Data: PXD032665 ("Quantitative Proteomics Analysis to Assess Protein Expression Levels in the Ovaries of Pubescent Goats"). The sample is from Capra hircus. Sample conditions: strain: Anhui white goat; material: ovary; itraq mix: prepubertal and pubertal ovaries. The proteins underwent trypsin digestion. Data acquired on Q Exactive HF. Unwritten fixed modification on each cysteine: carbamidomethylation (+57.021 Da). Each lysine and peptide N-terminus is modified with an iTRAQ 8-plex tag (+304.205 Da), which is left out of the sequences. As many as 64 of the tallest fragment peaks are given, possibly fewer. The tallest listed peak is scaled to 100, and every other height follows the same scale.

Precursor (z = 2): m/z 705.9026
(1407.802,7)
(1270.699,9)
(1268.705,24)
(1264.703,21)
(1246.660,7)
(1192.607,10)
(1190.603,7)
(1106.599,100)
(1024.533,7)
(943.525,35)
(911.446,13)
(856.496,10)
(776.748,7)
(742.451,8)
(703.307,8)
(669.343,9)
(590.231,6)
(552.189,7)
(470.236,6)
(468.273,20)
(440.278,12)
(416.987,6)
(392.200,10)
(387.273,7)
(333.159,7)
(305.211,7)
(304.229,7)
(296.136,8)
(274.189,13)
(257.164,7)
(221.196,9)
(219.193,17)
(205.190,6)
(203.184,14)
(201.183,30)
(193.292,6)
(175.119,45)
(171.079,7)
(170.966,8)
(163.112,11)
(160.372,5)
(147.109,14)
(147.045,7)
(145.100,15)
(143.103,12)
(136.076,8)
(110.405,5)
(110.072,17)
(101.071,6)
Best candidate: YSNNQLIVR - very strong, 99%
Modifications: only the fixed ones; Calculated mass: 1409.7934 Da; Measured neutral mass: 1409.791 Da; Order not fixed by the main ion series: N4-Q5
Peak assignments: 101.071: immonium Q; 136.076: immonium Y; 175.119: y1; 257.164: y2-17; 274.189: y2; 305.211: intact tag; 387.273: y3; 440.278: a1; 468.273: b1; 470.236: NNQL internal; 669.343: b3; 742.451: y6; 856.496: y7; 911.446: b5; 943.525: y8; 1024.533: b6